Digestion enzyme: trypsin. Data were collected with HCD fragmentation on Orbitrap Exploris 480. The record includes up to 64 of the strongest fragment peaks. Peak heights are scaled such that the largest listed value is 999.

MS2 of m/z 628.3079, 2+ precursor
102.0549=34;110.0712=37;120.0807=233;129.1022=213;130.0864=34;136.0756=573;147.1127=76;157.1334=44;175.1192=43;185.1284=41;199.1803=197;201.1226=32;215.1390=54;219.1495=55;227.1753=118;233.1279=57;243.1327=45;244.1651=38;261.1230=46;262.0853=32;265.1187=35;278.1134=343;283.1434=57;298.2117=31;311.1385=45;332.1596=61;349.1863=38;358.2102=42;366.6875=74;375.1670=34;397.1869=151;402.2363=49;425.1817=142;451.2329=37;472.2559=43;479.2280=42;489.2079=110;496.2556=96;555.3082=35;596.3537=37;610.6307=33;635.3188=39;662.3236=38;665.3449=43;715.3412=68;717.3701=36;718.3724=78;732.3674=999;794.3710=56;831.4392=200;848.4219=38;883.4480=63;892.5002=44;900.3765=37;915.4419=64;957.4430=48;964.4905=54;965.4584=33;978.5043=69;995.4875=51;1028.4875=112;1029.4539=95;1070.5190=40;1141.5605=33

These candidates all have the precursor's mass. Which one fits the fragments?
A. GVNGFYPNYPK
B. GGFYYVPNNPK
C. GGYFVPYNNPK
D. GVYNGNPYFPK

Option C. Ion matches (b and y): 2 for A, 7 for B, 12 for C and 2 for D.

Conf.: 99%
Fragment assignments: imm(F) 120.0807, y1-H2O 129.1022, y1-NH3 130.0864, imm(Y) 136.0756, y1 147.1127, int(PY-CO) 233.1279, y2 244.1651, int(PY) 261.1230, b3 278.1134, int(YF-CO) 283.1434, int(YF) 311.1385, y3 358.2102, y6++ 366.6875, int(PYN) 375.1670, a4 397.1869, b4 425.1817, y4 472.2559, int(PYNN) 489.2079, y5 635.3188, y6-NH3 715.3412, y6 732.3674, y7 831.4392, y8 978.5043, y9 1141.5605